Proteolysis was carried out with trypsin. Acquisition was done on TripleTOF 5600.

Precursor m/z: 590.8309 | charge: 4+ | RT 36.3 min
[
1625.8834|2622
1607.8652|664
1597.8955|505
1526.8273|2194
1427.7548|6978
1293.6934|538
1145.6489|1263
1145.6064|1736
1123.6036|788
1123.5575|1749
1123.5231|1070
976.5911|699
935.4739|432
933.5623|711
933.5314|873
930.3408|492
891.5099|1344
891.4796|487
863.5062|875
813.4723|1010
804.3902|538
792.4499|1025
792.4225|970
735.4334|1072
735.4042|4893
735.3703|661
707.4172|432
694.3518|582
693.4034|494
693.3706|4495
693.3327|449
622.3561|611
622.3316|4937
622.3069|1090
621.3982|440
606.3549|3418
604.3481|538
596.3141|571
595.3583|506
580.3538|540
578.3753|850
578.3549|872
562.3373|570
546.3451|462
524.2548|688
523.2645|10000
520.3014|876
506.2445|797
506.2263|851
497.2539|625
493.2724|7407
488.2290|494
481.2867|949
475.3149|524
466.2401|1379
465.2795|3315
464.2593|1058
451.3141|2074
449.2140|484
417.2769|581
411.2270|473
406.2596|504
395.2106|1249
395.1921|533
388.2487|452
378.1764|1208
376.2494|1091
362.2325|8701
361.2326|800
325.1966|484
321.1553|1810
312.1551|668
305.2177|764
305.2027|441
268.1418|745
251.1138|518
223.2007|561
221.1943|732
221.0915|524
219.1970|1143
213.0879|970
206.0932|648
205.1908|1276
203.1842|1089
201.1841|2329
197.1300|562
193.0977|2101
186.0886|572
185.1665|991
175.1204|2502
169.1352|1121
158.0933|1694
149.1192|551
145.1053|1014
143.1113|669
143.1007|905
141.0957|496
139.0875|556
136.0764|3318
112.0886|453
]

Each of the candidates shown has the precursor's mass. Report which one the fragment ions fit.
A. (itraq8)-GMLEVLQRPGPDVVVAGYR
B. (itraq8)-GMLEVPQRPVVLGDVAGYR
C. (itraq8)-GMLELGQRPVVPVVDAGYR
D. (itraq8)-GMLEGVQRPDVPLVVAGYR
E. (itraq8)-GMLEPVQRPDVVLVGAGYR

E fits best. Matching the b and y ions to the spectrum gives 12 for A, 11 for B, 10 for C, 11 for D and 15 for E.

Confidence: 99%
Fragment matches: 112.0886 is Imm-R-NH3; 136.0764 is Imm-Y; 158.0933 is y1-NH3+; 169.1352 is int PV-CO; 175.1204 is y1+; 186.0886 is int GAG; 193.0977 is int GY-CO; 197.1300 is int PV; 213.0879 is int PD; 221.0915 is int GY; 312.1551 is int PDV; 321.1553 is y2-NH3+; 362.2325 is b1+; 378.1764 is y3-NH3+; 395.2106 is y3+; 411.2270 is int PDVV; 449.2140 is y4-NH3+; 465.2795 is a2+; 466.2401 is y4+; 481.2867 is int PVQR; 493.2724 is b2+; 506.2445 is y5-NH3+; 523.2645 is y5+; 578.3549 is a3+; 606.3549 is b3+; 622.3316 is y6+; 693.3706 is int PVQRPD; 735.4042 is b4+; 813.4723 is y15++; 933.5623 is y9+; 1145.6489 is y11+; 1427.7548 is b10+; 1526.8273 is b11+; 1597.8955 is a12+; 1607.8652 is b12-H2O+; 1625.8834 is b12+